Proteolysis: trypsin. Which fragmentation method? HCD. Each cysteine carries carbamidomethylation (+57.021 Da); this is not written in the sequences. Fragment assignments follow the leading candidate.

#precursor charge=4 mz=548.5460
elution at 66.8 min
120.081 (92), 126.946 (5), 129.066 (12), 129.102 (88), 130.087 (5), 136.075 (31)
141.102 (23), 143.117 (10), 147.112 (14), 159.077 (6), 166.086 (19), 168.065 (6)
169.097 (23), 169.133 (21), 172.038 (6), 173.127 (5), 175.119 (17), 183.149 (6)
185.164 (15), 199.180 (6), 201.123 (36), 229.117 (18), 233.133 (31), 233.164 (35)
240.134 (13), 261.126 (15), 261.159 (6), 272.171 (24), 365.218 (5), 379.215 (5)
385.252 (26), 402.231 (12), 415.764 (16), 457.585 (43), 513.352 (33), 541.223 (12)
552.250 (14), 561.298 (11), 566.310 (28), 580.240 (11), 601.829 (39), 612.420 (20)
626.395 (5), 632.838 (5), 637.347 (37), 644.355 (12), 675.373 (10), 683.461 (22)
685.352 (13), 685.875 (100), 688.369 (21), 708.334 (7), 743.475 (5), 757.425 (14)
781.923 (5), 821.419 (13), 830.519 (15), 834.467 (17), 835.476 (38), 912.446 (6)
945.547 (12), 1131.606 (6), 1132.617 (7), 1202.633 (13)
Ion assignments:
ion	m/z
imm F	120.081
int. AG	129.066
int. PA-CO	141.102
int. PA	169.097
y1	175.119
int. LD-CO	201.123
int. LD	229.117
a2	233.133
int. PAA	240.134
b2	261.126
y2	272.171
y3	385.252
y7(2+)	415.764
y13(3+)	457.585
y4	513.352
int. PAAGED	541.223
a5	552.250
y10(2+)	566.310
b5	580.240
y11(2+)	601.829
y5	612.420
y12(2+)	637.347
y18(3+)	644.355
y6	683.461
y13(2+)	685.875
b6	708.334
b7-CH4SO	757.425
b7	821.419
y7	830.519
y8	945.547
y10	1131.606
y10 13C	1132.617
y11	1202.633
Candidates:
1) M(ox)LDGFKIPAAGEDFAVKLPR	0.99
Modified residues: oxidation on M1
Molecular formula: C100H159N25O28S
Monoisotopic mass: 2190.1507 Da
Mass error: +1.9 ppm
Share of listed intensity explained: 65%
Bonds covered: 15 of 19
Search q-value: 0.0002
Precursor neutral mass: 2190.155 Da
Residues whose order the peaks leave open: M1-L2, D3-F5, G11-E12